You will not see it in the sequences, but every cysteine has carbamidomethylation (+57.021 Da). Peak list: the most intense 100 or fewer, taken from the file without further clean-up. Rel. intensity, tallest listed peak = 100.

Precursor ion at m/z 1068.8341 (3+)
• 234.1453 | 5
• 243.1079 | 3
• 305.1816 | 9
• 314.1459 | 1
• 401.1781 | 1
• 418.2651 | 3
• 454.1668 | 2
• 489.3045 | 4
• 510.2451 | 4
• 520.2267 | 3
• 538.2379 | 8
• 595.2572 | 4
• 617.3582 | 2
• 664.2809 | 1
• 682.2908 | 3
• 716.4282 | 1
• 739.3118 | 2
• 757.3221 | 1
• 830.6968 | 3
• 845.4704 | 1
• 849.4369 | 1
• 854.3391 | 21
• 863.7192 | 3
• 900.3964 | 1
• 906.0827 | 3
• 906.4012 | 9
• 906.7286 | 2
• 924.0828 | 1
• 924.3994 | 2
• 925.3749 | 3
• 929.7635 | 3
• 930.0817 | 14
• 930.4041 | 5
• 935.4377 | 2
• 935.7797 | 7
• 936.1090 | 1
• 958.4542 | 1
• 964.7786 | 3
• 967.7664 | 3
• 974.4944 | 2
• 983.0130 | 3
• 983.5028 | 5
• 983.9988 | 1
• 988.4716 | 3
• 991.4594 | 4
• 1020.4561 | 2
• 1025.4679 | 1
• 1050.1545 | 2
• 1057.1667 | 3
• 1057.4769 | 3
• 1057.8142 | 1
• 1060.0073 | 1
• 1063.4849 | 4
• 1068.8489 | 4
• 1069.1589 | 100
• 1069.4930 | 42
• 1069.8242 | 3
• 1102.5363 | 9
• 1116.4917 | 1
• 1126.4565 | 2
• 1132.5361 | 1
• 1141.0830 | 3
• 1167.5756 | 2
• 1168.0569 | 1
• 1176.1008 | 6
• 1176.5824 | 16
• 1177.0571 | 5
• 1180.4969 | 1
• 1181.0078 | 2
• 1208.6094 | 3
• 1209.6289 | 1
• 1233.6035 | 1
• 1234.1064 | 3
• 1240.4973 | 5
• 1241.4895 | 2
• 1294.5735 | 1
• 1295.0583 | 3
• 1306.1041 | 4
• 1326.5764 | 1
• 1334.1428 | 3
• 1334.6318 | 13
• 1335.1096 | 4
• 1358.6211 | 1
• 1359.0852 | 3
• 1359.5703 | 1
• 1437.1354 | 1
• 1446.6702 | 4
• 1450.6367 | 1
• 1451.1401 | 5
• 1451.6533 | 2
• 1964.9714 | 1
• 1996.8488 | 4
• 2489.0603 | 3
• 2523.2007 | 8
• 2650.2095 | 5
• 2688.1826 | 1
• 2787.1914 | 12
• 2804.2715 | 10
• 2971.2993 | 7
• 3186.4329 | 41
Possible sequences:
- GGQASHGSGN(deam)ASNNPGNFANRPHEEVQAIASK 0.90
PTMs: deamidation on N10
Chemical formula: C131H202N46O49
Precursor mass error: +2.4 ppm
From protein: Conidiation-specific protein 10 (SMACR_03018, A0A8S8ZJL9)
Position in protein: 27-58
Organism: Sordaria macrospora
Observed mass: 3203.480 Da
Stretches of unproven order: G1-Q3, S12-N13, P15-R21, P22-E24, S31-K32
Annotated peaks: 234.1453 is y(2)+; 243.1079 is b(3)+; 305.1816 is y(3)+; 314.1459 is b(4)+; 401.1781 is b(5)+; 418.2651 is y(4)+; 489.3045 is y(5)+; 510.2451 is a(6)+; 520.2267 is b(6)-H2O+; 538.2379 is b(6)+; 595.2572 is b(7)+; 617.3582 is y(6)+; 664.2809 is b(8)-H2O+; 682.2908 is b(8)+; 716.4282 is y(7)+; 739.3118 is b(9)+; 845.4704 is y(8)+; 854.3391 is b(10)+; 925.3749 is b(11)+; 974.4944 is y(18)-NH3++; 983.0130 is y(18)++; 1126.4565 is b(13)+; 1167.5756 is y(22)-NH3++; 1176.1008 is y(22)++; 1180.4969 is b(24)++; 1181.0078 is b(24)++ iso1; 1208.6094 is y(11)+; 1233.6035 is y(23)++; 1234.1064 is y(23)++ iso1; 1240.4973 is b(14)+; 1294.5735 is b(26)++; 1334.1428 is y(26)++; 1358.6211 is b(27)++; 1450.6367 is b(29)++; 1964.9714 is y(18)+; 1996.8488 is b(21)+; 2489.0603 is b(25)+; 2523.2007 is y(24)+; 2650.2095 is y(26)-NH3+; 2787.1914 is b(28)+; 2804.2715 is y(27)+; 2971.2993 is b(30)+

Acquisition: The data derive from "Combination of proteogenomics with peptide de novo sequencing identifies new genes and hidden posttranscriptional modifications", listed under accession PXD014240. The sample was prepared from Sordaria macrospora. Experimental condition: strain: R19027 (wild type); genotype: wild type; genome: PRJNA391581; material: mycelium; time: 7 days; medium: BMM liquid medium; method: trypsin digestion, pH 8. Protease: trypsin.